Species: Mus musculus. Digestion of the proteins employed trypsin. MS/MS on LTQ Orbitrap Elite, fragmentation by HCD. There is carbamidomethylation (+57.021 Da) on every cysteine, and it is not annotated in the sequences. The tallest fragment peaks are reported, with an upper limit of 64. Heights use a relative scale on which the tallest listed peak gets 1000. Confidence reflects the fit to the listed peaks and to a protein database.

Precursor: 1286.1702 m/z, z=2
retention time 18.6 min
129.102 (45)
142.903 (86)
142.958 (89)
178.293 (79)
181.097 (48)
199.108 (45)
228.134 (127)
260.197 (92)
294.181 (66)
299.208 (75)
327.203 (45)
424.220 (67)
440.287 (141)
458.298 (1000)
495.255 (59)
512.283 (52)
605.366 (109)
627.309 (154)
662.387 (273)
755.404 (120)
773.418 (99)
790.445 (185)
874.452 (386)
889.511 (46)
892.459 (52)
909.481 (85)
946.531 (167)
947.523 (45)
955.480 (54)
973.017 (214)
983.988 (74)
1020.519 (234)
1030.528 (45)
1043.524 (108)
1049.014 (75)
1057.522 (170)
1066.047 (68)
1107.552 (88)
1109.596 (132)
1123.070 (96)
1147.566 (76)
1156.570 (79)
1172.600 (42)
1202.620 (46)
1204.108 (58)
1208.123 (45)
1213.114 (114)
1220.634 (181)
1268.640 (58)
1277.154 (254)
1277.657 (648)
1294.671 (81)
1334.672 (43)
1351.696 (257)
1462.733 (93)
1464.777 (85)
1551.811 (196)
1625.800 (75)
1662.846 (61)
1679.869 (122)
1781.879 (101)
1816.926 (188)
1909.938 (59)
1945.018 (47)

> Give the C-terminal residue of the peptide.
Lysine (K).

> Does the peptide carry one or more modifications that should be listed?
Modifications to report: none.

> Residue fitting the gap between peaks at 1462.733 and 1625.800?
Peak-to-peak difference 163.067; matches tyrosine (Y), residue mass 163.063.

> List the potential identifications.
VGAVNADKHQSLGGQYGVQGFPTIK
Conf.: confident

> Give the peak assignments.
260.20 y2 | 458.30 y4 | 605.37 y5 | 662.39 y6 | 790.45 y7 | 889.51 y8 | 946.53 y9 | 1109.60 y10 | 1294.67 y12 | 1351.70 y13 | 1464.78 y14 | 1551.81 y15 | 1679.87 y16 | 1816.93 y17 | 1945.02 y18 | 973.02 y18++ | 1030.53 y19++ | 1066.05 y20++ | 1123.07 y21++ | 1172.60 y22++ | 1208.12 y23++ | 228.13 b3 | 327.20 b4 | 512.28 b6 | 627.31 b7 | 755.40 b8 | 892.46 b9 | 1020.52 b10 | 1107.55 b11 | 1220.63 b12 | 1277.66 b13 | 1334.67 b14 | 1462.73 b15 | 1625.80 b16 | 1781.88 b18 | 1909.94 b19 | 955.48 b19++ | 983.99 b20++ | 1057.52 b21++ | 1156.57 b23++ | 1213.11 b24++ | 440.29 y4-H2O | 773.42 y7-NH3 | 1662.85 y16-NH3 | 424.22 b5-NH3 | 495.26 b6-NH3 | 874.45 b9-H2O | 1202.62 b12-H2O | 1049.01 b21-NH3++ | 1147.57 b23-H2O++ | 1204.11 b24-H2O++ | 129.10 a2 | 299.21 a4 | 1277.15 parent-H2O++ | 181.10 int PT-H2O | 199.11 int PT

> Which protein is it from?
Protein disulfide-isomerase A6 (Pdia6, Q922R8), residues 78 to 102.

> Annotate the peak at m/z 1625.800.
The ion b16 gives the peak at m/z 1625.800; it corresponds to the first 16 residues (VGAVNADKHQSLGGQY), charge 1+.

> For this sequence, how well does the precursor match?
The calculated value is m/z 1286.1693, and the resulting error is +0.7 ppm.